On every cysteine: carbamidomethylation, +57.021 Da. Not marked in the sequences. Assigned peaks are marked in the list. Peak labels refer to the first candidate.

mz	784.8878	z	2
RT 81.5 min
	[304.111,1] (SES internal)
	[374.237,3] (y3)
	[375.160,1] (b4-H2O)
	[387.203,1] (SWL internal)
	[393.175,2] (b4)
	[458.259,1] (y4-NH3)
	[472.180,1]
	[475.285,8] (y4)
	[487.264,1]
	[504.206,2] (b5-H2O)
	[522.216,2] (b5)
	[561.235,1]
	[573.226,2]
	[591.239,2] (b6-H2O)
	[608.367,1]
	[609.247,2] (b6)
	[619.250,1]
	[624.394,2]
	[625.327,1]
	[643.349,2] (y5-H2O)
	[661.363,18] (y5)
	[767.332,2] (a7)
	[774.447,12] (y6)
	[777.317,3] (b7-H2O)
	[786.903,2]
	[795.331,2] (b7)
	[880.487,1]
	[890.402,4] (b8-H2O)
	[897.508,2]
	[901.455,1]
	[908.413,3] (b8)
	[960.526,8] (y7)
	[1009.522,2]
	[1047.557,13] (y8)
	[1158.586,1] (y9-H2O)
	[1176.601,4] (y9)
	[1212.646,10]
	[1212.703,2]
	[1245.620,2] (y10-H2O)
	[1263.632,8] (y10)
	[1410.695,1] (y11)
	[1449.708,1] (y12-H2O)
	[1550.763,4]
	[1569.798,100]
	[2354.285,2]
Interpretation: TGFSESWLWTNIK
ID confidence: 0.99
Molecular formula: C74H105N17O21; Matched intensity: 44%; Cleavages seen: 9 of 12; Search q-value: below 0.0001; Observed mass: 1567.761 Da; Stretches of unproven order: T1-G2, N11-K13

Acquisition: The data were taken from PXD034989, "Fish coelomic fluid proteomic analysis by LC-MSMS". Digestion protease: trypsin. Instrument | timsTOF Pro.